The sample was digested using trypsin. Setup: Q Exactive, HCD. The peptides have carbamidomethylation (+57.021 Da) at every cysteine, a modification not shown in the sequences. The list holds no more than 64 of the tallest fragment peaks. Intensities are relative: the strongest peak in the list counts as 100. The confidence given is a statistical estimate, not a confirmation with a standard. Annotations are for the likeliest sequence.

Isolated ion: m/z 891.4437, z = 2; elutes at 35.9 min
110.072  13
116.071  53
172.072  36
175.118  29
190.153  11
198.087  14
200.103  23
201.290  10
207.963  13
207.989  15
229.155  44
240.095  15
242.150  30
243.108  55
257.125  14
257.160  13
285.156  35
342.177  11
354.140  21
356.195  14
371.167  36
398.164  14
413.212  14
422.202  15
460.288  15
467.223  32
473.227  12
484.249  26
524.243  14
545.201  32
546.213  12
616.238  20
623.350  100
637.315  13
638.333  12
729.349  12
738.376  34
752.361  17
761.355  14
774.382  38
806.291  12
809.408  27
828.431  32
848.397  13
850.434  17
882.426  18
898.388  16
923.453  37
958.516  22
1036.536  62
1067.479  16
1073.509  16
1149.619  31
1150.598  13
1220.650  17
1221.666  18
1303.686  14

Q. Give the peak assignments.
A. 175.118 is y1, 460.288 is y4, 623.350 is y5, 738.376 is y6, 809.408 is y7, 923.453 is y8, 1036.536 is y9, 1149.619 is y10, 1220.650 is y11, 200.103 is b2, 398.164 is b4-NH3, 545.201 is b5-NH3, 616.238 is b6-NH3, 882.426 is p-H2O++

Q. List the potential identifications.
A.
  QASQM(ox)AILNAN(deam)YIATR	99%

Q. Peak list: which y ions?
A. y1, y4, y5, y6, y7, y8, y9, y10 and y11.